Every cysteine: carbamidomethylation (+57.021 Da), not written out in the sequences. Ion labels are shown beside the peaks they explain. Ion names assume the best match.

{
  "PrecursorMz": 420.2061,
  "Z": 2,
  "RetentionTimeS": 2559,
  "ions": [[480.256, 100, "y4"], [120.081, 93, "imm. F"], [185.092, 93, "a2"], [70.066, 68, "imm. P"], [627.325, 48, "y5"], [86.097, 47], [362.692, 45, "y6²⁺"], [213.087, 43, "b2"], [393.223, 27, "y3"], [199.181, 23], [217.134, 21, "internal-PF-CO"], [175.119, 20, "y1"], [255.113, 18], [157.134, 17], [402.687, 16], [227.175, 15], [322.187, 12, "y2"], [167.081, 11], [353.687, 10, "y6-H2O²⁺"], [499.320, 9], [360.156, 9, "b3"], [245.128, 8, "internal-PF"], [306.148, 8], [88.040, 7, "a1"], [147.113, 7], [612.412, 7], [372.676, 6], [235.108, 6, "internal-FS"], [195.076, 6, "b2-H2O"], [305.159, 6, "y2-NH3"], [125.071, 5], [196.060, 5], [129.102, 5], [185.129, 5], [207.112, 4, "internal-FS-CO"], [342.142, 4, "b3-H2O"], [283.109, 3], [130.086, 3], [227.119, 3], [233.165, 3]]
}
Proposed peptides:
1. DPFSAFR | 0.99
Calculated monoisotopic mass: 838.3974 Da | Mass error: +0.4 ppm | Cleavages seen: 6 of 6 | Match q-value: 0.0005 | Source protein: Succinate dehydrogenase [ubiquinone] iron-sulfur subunit, mitochondrial (PSYICH_LOCUS3738, A0A9P0CM05)

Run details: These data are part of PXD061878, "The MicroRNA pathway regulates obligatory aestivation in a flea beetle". Sampled organism(s): Psylliodes chrysocephalus. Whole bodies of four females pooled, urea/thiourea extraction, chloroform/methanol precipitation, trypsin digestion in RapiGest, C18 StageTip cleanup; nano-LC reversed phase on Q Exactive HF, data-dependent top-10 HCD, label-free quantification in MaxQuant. Sample conditions: material: whole body, adult females (pool of 4). Proteins were cut into peptides with trypsin. Method used for fragmentation: HCD.